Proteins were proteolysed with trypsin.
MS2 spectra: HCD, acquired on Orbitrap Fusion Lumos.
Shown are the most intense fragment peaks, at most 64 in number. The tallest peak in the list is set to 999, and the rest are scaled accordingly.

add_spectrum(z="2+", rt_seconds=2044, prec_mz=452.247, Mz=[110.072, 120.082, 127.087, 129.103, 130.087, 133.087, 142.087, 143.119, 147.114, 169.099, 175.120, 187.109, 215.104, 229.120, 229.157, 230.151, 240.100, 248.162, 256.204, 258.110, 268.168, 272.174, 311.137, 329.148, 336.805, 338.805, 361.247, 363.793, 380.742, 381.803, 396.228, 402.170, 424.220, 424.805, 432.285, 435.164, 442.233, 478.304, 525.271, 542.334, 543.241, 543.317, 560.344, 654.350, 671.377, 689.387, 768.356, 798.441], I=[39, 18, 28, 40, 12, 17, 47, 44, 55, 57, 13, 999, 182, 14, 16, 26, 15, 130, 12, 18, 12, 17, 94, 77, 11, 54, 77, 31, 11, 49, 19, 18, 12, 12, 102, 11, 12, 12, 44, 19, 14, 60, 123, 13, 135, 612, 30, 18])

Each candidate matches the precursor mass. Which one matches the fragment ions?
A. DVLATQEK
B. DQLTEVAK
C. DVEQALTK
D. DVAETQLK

C, namely DVEQALTK.

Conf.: 0.99
Interpreted peaks: y1 147.11 | y2 248.16 | y3 361.25 | y4 432.29 | y5 560.34 | y6 689.39 | b2 215.10 | b5 543.24 | y1-18 129.10 | y1-17 130.09 | y2-18 230.15 | y5-18 542.33 | y5-17 543.32 | y6-18 671.38 | a2 187.11 | int. VE 229.12 | int. EQ-18 240.10 | int. EQ 258.11 | int. EQA-18 311.14 | int. EQA 329.15 | int. EQAL 442.23